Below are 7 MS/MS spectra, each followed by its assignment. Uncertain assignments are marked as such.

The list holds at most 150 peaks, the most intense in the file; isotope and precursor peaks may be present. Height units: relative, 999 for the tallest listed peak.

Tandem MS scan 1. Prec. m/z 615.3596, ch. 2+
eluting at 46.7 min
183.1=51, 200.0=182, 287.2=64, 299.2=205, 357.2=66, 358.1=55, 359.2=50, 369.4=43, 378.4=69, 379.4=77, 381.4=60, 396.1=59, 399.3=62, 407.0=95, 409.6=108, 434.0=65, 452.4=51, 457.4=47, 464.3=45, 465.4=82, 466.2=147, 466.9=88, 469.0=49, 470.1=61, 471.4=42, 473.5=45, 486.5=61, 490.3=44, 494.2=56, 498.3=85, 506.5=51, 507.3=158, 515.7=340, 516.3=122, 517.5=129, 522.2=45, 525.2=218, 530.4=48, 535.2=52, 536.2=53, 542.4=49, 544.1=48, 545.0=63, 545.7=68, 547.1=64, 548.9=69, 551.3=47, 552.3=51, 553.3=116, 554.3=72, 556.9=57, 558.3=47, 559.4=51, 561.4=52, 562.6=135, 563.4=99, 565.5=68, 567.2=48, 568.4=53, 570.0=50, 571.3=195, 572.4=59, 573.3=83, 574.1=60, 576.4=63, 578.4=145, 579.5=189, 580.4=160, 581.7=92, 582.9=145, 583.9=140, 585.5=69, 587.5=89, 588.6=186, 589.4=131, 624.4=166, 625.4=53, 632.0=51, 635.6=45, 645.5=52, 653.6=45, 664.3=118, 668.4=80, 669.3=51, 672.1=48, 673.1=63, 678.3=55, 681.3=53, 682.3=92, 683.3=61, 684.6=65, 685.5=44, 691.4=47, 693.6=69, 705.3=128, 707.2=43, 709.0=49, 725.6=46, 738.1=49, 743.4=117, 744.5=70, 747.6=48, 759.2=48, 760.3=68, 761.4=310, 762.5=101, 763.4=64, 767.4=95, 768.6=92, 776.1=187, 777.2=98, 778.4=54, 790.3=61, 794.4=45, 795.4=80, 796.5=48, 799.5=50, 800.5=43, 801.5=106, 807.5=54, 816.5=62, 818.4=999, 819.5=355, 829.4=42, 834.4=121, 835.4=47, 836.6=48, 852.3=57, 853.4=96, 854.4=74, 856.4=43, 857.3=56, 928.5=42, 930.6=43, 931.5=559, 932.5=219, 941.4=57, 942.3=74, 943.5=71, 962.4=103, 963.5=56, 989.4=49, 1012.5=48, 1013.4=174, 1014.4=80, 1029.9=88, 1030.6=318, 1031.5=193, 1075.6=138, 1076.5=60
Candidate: AQVLGHVEQLK(+8)
Conf.: 99%
Intensity explained: 36%
Assigned peaks:
183.1,b(2)-NH3
200.0,b(2)
299.2,b(3)
466.2,y(8)^2+
515.7,y(9)^2+
525.2,y(4)
624.4,y(5)
625.4,y(5) 13C
705.3,b(7)
743.4,y(6)-H2O
761.4,y(6)
762.5,y(6) 13C
818.4,y(7)
819.5,y(7) 13C
834.4,b(8)
835.4,b(8) 13C
931.5,y(8)
932.5,y(8) 13C
962.4,b(9)
963.5,b(9) 13C
1030.6,y(9)
1031.5,y(9) 13C
1075.6,b(10)
1076.5,b(10) 13C

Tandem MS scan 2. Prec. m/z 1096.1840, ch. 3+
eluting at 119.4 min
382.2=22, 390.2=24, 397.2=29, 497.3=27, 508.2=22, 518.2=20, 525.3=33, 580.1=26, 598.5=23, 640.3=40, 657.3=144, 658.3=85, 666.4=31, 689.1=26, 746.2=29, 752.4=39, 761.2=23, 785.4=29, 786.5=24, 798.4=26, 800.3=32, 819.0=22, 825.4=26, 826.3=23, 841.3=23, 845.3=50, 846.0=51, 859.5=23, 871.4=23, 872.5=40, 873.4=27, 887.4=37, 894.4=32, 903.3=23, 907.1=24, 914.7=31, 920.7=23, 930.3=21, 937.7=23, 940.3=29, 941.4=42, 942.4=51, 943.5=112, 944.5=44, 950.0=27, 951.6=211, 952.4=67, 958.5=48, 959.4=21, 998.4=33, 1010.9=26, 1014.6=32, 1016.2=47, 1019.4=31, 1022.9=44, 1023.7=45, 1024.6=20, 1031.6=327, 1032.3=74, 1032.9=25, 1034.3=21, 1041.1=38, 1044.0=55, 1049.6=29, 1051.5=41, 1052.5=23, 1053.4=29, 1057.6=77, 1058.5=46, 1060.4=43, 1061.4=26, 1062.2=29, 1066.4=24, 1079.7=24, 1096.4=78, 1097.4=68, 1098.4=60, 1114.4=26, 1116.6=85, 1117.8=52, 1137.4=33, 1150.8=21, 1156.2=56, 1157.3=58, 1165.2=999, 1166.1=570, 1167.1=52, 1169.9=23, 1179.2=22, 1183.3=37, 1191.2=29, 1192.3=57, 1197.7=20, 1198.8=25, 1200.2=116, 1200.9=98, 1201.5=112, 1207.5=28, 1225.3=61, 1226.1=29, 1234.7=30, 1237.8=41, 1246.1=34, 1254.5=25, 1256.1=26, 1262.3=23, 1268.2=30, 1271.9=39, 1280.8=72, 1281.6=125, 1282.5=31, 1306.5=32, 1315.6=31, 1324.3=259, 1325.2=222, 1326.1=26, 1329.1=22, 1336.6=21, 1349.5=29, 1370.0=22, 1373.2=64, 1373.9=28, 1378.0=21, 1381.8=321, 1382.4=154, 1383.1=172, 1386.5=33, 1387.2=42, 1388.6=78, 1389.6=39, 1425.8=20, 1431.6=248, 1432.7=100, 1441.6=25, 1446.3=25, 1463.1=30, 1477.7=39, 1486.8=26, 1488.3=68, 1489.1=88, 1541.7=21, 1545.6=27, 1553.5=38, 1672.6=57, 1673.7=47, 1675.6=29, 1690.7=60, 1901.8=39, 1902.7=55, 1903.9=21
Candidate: ALGALVDSC(cam)APGLC(cam)PDWD(cam)SWDASKPVTNAR
Conf.: 55%
Alternative assignments: ALGALVDSC(cam)APGLC(cam)PDWDSWD(cam)ASKPVTNAR (prob. 15%)
Assigned peaks (first sequence):
525.3,b(6)
657.3,y(6)
785.4,y(7)
872.5,y(8)
873.4,y(8) 13C
887.4,b(9)
943.5,y(9)
944.5,y(9) 13C
951.6,y(16)^2+
958.5,b(10)
959.4,b(10) 13C
1031.6,y(17)^2+
1116.6,y(19)^2+
1165.2,y(20)^2+
1200.9,y(21)^2+
1324.3,y(23)^2+
1381.8,y(24)^2+
1431.6,y(25)^2+
1901.8,y(16)
1902.7,y(16) 13C

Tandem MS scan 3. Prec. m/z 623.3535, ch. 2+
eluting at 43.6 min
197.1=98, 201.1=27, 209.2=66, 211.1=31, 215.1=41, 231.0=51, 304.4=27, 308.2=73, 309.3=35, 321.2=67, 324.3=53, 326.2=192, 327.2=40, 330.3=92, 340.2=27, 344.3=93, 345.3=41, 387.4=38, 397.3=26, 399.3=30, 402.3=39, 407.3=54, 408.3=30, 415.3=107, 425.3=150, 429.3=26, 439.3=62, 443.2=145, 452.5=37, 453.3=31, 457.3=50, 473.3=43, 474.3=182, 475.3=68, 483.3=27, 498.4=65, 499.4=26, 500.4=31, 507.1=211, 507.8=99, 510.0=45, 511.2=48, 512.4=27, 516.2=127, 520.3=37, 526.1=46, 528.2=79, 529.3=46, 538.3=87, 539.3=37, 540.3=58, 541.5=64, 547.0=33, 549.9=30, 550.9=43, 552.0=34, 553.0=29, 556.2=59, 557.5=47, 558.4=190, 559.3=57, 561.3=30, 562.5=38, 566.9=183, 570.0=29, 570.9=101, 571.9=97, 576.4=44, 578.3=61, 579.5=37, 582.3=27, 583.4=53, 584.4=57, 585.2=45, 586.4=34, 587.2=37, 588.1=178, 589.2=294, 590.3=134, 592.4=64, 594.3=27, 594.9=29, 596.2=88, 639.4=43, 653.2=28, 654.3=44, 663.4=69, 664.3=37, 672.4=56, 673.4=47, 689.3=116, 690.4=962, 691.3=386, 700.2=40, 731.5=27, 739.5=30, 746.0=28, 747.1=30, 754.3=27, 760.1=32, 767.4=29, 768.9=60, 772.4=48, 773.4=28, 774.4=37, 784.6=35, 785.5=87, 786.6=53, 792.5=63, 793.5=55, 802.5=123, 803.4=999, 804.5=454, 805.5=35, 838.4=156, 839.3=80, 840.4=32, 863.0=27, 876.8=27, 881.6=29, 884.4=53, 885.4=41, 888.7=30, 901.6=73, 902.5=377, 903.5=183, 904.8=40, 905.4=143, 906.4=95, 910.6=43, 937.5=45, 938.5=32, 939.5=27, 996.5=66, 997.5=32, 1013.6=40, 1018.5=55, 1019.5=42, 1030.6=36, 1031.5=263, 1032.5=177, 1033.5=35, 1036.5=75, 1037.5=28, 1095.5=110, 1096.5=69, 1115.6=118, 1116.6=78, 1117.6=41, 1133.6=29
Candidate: LTEVLTDSHVK(+4)
Conf.: 99%
Intensity explained: 53%
Assigned peaks:
197.1,b(2)-H2O
215.1,b(2)
326.2,b(3)-H2O
344.3,b(3)
415.3,a(4)
425.3,b(4)-H2O
443.2,b(4)
457.3,y(4)-NH3
474.3,y(4)
475.3,y(4) 13C
516.2,y(9)^2+
538.3,b(5)-H2O
539.3,b(5)-H2O 13C
566.9,y(10)^2+
589.2,y(5)
590.3,y(5) 13C
639.4,b(6)-H2O
690.4,y(6)
691.3,y(6) 13C
772.4,b(7)
773.4,b(7) 13C
785.5,y(7)-H2O
786.6,y(7)-H2O 13C
803.4,y(7)
804.5,y(7) 13C
902.5,y(8)
903.5,y(8) 13C
996.5,b(9)
997.5,b(9) 13C
1013.6,y(9)-H2O
1031.5,y(9)
1032.5,y(9) 13C
1095.5,b(10)
1096.5,b(10) 13C
1115.6,y(10)-NH3
1116.6,y(10)-NH3 13C

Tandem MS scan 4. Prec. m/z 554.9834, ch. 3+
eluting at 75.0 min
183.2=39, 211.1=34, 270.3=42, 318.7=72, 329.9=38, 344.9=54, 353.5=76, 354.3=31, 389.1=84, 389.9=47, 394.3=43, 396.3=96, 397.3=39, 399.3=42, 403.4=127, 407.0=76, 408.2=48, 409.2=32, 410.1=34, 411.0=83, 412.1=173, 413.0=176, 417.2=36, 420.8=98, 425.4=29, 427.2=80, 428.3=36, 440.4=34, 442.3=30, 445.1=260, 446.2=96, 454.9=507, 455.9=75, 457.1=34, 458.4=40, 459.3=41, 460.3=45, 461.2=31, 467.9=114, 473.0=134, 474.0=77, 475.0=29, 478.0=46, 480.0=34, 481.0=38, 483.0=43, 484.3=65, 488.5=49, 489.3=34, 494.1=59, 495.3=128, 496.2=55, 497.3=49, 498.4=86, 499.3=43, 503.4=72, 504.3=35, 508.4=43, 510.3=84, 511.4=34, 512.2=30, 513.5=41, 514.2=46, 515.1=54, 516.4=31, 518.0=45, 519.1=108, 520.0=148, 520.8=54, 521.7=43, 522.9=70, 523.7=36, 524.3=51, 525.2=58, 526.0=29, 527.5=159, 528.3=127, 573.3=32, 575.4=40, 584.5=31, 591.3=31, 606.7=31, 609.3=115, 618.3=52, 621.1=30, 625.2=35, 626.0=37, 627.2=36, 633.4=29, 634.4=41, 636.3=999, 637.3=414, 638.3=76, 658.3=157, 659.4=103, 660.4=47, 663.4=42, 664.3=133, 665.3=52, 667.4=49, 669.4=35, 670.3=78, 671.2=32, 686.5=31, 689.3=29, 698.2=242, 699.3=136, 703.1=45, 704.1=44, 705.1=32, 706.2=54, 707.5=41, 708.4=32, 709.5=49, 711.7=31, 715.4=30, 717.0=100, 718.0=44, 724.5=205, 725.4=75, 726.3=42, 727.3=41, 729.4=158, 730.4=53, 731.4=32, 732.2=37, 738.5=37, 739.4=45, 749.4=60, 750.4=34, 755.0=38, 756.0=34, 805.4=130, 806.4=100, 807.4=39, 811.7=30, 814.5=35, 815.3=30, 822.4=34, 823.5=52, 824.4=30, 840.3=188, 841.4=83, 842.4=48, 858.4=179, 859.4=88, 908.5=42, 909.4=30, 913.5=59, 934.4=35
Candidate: LK(+8)ETEPVEAYVIQK(+8)
Conf.: 99%
Intensity explained: 15%
Assigned peaks:
396.3,y(3)
403.4,b(7)^2+
420.8,y(7)-H2O^2+
467.9,b(8)^2+
495.3,y(4)
496.2,y(4) 13C
528.3,y(9)^2+
609.3,b(5)
658.3,y(5)
729.4,y(6)
730.4,y(6) 13C
805.4,b(7)
858.4,y(7)
859.4,y(7) 13C
934.4,b(8)

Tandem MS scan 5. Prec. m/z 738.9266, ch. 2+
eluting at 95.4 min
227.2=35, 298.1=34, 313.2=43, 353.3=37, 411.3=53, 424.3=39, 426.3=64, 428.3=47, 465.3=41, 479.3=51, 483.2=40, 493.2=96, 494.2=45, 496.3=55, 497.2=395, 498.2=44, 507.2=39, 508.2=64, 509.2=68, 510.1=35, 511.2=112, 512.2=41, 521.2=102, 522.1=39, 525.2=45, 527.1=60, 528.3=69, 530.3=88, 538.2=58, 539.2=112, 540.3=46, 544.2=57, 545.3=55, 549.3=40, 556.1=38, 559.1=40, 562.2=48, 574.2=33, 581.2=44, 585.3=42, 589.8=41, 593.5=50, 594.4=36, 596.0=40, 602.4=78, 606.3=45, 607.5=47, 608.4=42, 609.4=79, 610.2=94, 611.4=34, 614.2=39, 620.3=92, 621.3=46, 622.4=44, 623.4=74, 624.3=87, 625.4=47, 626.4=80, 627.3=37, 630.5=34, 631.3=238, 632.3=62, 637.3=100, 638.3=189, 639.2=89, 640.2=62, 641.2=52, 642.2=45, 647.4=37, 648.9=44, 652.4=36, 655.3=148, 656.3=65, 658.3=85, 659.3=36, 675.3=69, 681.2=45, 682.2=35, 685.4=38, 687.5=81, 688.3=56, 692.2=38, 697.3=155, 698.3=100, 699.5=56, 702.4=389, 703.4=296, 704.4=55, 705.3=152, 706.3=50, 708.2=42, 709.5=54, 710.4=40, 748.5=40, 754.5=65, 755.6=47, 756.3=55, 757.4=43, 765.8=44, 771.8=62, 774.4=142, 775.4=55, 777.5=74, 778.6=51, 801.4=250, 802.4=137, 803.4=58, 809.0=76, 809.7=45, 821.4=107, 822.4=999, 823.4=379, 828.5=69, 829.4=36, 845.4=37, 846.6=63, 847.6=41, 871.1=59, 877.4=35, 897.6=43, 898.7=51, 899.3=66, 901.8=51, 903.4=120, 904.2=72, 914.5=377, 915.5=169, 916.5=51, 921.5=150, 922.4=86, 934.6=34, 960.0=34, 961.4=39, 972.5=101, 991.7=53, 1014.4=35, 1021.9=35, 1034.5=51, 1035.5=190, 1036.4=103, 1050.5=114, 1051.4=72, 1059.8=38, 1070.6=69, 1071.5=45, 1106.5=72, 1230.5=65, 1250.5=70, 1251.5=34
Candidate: LLGSANVVPEALQR(+10)
Conf.: 99%
Intensity explained: 30%
Assigned peaks:
227.2,b(2)
426.3,y(3)
497.2,y(4)
498.2,y(4) 13C
528.3,a(6)
538.2,b(6)-H2O
539.2,b(6)-NH3
540.3,b(6)-NH3 13C
637.3,b(7)-H2O
638.3,b(7)-NH3
639.2,b(7)-NH3 13C
655.3,b(7)
656.3,b(7) 13C
705.3,y(6)-H2O
822.4,y(7)
823.4,y(7) 13C
903.4,y(8)-H2O
921.5,y(8)
922.4,y(8) 13C
1034.5,b(11)-NH3
1035.5,y(9)
1036.4,y(9) 13C

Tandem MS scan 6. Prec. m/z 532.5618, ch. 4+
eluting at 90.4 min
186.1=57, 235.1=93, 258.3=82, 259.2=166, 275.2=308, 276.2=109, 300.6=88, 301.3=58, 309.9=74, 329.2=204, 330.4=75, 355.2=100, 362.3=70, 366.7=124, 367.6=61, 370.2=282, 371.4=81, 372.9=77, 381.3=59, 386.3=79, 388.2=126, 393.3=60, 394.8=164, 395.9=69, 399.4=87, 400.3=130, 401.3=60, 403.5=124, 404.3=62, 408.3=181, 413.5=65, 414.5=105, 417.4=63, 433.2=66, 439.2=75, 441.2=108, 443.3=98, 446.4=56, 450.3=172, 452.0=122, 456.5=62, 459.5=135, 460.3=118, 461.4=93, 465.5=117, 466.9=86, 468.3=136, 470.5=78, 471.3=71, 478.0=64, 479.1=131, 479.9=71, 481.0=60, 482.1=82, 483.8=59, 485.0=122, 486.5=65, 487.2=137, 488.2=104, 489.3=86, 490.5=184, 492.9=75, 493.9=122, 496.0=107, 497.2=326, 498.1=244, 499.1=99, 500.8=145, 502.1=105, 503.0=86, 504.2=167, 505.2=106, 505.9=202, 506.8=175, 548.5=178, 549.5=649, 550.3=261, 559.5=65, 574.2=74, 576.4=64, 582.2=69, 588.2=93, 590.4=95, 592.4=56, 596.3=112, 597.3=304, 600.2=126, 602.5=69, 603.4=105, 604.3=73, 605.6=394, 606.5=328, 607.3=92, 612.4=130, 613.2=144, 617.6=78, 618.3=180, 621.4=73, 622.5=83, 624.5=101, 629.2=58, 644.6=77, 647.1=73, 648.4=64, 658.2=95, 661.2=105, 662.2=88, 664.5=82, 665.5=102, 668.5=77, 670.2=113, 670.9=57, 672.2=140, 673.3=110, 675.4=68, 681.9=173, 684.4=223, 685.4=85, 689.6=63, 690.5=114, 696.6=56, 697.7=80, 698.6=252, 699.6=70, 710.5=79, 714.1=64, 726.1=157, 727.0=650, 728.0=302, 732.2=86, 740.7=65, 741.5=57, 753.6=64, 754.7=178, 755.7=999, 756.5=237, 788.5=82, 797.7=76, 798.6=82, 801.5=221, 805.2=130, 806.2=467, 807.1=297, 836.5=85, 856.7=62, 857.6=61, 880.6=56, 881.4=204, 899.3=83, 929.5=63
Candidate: HHIETGGGQLPAK(+4)LSSLFVK(+4)
Conf.: 99%
Intensity explained: 25%
Assigned peaks:
275.2,b(2)
388.2,b(3)
549.5,y(10)^2+
597.3,y(5)
605.6,y(11)^2+
618.3,b(5)
670.2,y(12)^2+
675.4,b(6)
684.4,y(6)
685.4,y(6) 13C
698.6,y(13)^2+
727.0,y(14)^2+
755.7,y(15)^2+
806.2,y(16)^2+
929.5,y(8)

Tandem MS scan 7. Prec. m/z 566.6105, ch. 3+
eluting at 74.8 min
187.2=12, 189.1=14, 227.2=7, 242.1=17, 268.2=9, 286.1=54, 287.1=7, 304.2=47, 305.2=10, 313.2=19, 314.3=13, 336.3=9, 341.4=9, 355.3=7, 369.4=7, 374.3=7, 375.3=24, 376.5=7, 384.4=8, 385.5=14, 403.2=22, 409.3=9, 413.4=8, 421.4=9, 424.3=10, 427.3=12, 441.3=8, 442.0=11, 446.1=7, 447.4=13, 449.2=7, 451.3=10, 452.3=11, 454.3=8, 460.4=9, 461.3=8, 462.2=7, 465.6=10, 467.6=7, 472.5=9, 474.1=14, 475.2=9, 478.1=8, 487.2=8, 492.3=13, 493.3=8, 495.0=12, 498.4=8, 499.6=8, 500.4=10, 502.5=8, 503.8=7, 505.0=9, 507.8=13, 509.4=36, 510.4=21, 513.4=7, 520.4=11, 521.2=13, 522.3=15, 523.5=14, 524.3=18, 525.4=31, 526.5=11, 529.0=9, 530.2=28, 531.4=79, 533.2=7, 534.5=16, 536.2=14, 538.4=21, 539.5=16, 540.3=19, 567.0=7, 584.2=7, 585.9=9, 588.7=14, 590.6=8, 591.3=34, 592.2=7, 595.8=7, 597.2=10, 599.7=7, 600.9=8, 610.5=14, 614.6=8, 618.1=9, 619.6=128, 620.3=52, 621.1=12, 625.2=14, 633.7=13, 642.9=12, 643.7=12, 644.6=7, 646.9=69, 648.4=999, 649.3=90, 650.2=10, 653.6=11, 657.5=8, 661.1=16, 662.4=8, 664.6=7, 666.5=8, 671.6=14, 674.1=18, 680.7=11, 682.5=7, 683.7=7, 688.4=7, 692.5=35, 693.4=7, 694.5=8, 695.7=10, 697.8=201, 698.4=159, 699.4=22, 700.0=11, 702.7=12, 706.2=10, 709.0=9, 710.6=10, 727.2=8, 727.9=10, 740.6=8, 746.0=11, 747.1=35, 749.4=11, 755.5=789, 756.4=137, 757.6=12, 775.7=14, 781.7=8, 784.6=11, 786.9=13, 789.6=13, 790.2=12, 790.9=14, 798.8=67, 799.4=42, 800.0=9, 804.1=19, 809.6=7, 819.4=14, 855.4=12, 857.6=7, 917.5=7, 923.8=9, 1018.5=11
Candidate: TSDVGGYYYEK(+8)IER(+10)
Conf.: 99%
Intensity explained: 52%
Assigned peaks:
286.1,b(3)-H2O
304.2,b(3)
375.3,a(4)
403.2,b(4)
591.3,y(8)^2+
619.6,y(9)^2+
648.4,y(10)^2+
692.5,y(5)
693.4,y(5) 13C
697.8,y(11)^2+
755.5,y(12)^2+

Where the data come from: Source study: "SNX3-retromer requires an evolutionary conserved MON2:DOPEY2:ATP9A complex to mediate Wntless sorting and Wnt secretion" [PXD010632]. Sample organism: Homo sapiens. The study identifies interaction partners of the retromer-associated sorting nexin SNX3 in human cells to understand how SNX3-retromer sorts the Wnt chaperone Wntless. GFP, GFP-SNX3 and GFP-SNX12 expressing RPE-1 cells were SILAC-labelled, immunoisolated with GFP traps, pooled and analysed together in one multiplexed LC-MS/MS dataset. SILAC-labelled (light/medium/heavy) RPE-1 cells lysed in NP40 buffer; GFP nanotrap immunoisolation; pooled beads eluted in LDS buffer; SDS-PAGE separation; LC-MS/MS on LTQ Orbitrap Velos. Conditions of this sample: strain: RPE-1; material: cell lysate; extract: GFP nanotrap immunoprecipitation; silac channels: GFP (light), GFP-SNX3 (medium), GFP-SNX12 (heavy). Peptides were produced with trypsin as the protease. The instrument was LTQ Orbitrap Velos, and the fragmentation method was CID. Fragments were measured at unit resolution, so match them within 0.5 m/z.